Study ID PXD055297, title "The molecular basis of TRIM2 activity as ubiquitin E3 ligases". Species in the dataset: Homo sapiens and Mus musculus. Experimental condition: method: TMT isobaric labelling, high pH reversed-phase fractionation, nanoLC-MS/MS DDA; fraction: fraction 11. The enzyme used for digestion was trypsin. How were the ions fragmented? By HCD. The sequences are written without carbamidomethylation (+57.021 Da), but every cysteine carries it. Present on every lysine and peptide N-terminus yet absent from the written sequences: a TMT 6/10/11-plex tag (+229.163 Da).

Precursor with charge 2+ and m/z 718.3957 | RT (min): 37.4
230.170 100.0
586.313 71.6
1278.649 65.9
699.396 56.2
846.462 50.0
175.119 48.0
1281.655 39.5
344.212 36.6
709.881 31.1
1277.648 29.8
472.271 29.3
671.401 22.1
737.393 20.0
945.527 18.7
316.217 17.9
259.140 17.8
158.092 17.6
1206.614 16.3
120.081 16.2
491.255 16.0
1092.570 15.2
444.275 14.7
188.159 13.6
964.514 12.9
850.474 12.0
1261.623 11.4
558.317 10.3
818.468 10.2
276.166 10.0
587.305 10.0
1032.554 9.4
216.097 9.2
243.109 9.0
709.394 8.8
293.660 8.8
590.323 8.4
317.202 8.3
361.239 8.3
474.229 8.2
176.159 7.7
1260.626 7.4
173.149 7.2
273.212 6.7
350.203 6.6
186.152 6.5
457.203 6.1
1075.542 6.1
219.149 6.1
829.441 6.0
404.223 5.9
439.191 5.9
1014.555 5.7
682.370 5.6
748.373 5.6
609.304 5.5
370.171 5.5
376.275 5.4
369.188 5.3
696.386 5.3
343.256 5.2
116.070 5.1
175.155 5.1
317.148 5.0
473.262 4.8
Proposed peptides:
1. NQNIFVSQTR [0.99]
Modified residues: only the fixed ones; Elemental formula: C59[13C]4H103N18[15N]O19; Backbone bonds with an ion: 9 of 9; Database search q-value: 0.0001; Species: Mus musculus
Interpreted peaks:
120.081,immonium F
158.092,y1-NH3
175.119,y1
216.097,int SQ
230.170,tag ion
243.109,int QN
259.140,y2-NH3
276.166,y2
316.217,a1
344.212,b1
404.223,y3
444.275,a2
472.271,b2
474.229,y4-NH3
491.255,y4
558.317,a3
586.313,b3
590.323,y5
671.401,a4
682.370,b4-NH3
699.396,b4
709.394,p-H2O^2+
709.881,p-NH3^2+
737.393,y6
818.468,a5
829.441,b5-NH3
846.462,b5
850.474,y7
945.527,b6
964.514,y8
1014.555,b7-H2O
1032.554,b7
1075.542,y9-NH3
1092.570,y9